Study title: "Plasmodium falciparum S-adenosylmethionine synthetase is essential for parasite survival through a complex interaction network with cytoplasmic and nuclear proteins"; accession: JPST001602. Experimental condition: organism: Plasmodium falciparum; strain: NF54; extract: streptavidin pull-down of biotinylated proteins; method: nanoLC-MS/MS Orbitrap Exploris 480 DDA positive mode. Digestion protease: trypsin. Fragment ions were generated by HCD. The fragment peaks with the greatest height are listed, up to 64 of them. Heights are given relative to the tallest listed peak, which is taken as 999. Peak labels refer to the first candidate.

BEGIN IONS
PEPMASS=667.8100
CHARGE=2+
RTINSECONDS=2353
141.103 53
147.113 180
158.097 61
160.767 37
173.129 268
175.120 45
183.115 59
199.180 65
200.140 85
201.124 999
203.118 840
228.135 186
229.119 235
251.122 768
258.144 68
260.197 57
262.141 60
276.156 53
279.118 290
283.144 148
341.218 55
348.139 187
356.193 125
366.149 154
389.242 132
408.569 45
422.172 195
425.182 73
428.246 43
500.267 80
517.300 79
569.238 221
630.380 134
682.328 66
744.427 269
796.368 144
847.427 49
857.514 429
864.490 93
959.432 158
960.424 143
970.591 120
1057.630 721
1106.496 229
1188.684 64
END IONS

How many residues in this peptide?
Length: 10 residues.

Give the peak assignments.
  147.113 y1
  201.124 a2
  229.119 b2
  262.141 y2
  422.172 y3
  425.182 internal-FYN
  569.238 y4
  682.328 y5
  796.368 y6
  959.432 y7
  1106.496 y8

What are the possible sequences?
#1 DIFYNLFC(+57.02)DK (prob. 99%)